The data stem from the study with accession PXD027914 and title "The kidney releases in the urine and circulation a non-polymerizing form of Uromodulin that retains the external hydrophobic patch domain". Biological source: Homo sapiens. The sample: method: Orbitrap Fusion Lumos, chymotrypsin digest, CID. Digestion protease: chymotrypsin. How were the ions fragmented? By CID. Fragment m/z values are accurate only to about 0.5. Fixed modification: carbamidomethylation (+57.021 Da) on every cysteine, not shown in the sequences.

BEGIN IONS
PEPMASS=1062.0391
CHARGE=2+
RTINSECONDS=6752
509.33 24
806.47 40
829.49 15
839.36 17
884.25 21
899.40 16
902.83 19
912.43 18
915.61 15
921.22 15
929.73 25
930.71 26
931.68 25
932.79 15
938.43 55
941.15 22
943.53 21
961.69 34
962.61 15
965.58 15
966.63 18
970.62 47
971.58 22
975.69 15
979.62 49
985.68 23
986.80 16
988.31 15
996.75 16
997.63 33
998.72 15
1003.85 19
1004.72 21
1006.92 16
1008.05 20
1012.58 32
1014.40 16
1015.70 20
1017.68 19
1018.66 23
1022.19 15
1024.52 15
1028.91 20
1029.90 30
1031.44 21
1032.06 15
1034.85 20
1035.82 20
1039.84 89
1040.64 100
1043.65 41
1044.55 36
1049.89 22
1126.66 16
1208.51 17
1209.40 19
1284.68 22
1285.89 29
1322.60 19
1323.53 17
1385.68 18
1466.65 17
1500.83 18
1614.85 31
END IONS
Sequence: VKNIITTELNSATDNPM[Oxidation]VF (99%)
Chemical formula: C92H151N23O32S
Monoisotopic mass: 2122.0616 Da
Error: +1.0 ppm
Explained intensity: 18%
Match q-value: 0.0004
Protein match: Histidine ammonia-lyase (HAL, P42357)
Location: 414-432
Ion assignments: 509.33 y4 | 839.36 y7 | 899.40 b8 | 979.62 b18++ | 997.63 y9 | 998.72 y9 13C | 1012.58 b9 or y18++ | 1126.66 b10 | 1284.68 b12 | 1385.68 b13 | 1500.83 b14 | 1614.85 b15